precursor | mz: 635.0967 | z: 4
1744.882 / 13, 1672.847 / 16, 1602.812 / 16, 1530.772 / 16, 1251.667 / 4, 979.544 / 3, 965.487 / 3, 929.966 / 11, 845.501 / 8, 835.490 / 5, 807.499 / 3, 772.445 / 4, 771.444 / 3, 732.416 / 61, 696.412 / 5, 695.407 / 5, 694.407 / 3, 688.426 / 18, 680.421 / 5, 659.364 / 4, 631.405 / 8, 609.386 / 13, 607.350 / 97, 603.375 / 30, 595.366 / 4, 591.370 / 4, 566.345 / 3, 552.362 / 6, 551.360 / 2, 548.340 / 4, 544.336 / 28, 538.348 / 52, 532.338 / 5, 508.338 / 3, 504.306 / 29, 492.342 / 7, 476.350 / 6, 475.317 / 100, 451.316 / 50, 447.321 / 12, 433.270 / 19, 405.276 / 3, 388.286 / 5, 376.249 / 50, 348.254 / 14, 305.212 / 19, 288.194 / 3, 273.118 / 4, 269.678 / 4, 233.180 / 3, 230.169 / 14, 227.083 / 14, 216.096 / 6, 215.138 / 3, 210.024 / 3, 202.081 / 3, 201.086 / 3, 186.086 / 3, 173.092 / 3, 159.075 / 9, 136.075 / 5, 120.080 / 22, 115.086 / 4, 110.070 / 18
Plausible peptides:
- (+304.21)-QAVELAESNFHAAANAASK(+304.21) (0.99)
Modified residues: a TMTpro tag on the N-terminus and a TMTpro tag on K19
Molecular formula: C98[13C]14H179N27[15N]4O35
Theoretical neutral mass: 2536.3531 Da
Error: +1.8 ppm
Neutral mass: 2536.358 Da
Order not shown by the fragments: A6-H11, A14-N15
Fragment ions:
- Imm-H, 110.070
- Imm-F, 120.080
- y2^2, 269.678
- whole tag, 305.212
- a1, 405.276
- b1, 433.270
- y1, 451.316
- b2, 504.306
- y2, 538.348
- y3-H2O, 591.370
- b3, 603.375
- y3, 609.386
- y4, 680.421
- b4, 732.416
- b5, 845.501
- b11, 1530.772
- b13, 1672.847

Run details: Proteins were proteolysed with trypsin. The measurements were made on Orbitrap Exploris 480. The peak lists were processed by MaxQuant, which moves fragments of known charge to their 1+ m/z.